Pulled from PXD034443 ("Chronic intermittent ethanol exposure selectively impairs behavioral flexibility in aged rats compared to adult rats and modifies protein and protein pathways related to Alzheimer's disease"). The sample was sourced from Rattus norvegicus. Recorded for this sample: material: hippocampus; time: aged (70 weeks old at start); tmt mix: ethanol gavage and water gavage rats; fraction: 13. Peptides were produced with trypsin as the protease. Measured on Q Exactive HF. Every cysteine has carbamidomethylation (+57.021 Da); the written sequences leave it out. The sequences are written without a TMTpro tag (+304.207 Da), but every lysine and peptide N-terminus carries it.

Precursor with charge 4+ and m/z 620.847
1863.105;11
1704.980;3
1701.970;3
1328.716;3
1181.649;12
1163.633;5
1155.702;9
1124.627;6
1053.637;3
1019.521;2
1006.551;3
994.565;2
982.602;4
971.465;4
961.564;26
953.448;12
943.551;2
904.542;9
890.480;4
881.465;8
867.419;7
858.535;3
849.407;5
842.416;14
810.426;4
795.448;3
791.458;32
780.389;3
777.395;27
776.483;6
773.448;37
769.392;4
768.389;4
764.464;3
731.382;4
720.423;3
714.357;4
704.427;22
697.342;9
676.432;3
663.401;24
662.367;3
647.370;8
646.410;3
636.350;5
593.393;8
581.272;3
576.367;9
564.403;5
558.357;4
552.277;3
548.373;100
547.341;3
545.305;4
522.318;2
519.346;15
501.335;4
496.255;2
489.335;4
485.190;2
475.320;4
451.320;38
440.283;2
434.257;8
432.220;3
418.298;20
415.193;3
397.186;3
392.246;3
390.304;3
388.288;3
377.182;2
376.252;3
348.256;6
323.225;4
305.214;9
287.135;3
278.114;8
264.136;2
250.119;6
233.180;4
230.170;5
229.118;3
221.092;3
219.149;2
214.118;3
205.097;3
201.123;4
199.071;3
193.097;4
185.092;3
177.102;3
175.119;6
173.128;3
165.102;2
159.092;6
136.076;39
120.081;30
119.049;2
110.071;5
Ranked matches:
  ITGQSLGYGFVNYIDPK 99%
Monoisotopic mass: 2479.3608 Da
Bonds covered: 14 of 16
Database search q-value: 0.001
Precursor neutral mass: 2479.359 Da
Labelled peaks: 120.081 = imm F, 136.076 = imm Y, 173.128 = SL-CO internal, 177.102 = GF-CO internal, 193.097 = GY-CO internal, 201.123 = SL internal, 205.097 = GF internal, 214.118 = VN internal, 221.092 = GY internal, 229.118 = ID internal, 250.119 = NY-CO internal, 278.114 = NY internal, 287.135 = TGQ internal, 305.214 = cleaved tag, 377.182 = VNY internal, 390.304 = a(1), 418.298 = b(1), 451.320 = y(1), 501.335 = b(2)-H2O, 519.346 = b(2), 548.373 = y(2), 558.357 = b(3)-H2O, 576.367 = b(3), 663.401 = y(3), 676.432 = a(4), 704.427 = b(4), 773.448 = b(5)-H2O, 776.483 = y(4), 791.458 = b(5), 904.542 = b(6), 943.551 = b(7)-H2O, 961.564 = b(7), 1124.627 = b(8), 1163.633 = b(9)-H2O, 1181.649 = b(9), 1328.716 = b(10)